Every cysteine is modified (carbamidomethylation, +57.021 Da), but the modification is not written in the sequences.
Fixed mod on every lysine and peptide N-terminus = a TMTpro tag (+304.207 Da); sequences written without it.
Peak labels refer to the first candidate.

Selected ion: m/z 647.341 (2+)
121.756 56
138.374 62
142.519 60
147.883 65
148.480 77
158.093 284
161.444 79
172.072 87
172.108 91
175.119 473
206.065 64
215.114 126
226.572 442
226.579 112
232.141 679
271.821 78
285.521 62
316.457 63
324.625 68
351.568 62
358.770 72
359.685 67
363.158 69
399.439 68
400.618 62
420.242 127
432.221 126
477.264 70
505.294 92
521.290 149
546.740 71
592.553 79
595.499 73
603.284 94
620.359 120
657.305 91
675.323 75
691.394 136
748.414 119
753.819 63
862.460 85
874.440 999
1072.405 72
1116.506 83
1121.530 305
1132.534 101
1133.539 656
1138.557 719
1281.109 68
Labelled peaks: 175.119 [y1], 232.141 [y2], 432.221 [y4], 603.284 [y6], 874.440 [y9], 420.242 [b1], 521.290 [b2], 620.359 [b3], 691.394 [b4], 748.414 [b5], 862.460 [b6], 158.093 [y1-NH3], 215.114 [y2-NH3], 172.072 [GN internal]
Candidates:
1. DTVAGNAEGR [0.99]
PTMs: only the fixed ones; Formula: C46[13C]7H89N15[15N]2O20; Monoisotopic mass: 1292.6645 Da; Order not fixed by the main ion series: A7-E8

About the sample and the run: The sample was taken from Rattus norvegicus. Sample conditions: material: whole brain. The peptides come from proteins digested with trypsin. The mass spectrometer used was Orbitrap Fusion, with HCD as the fragmentation method.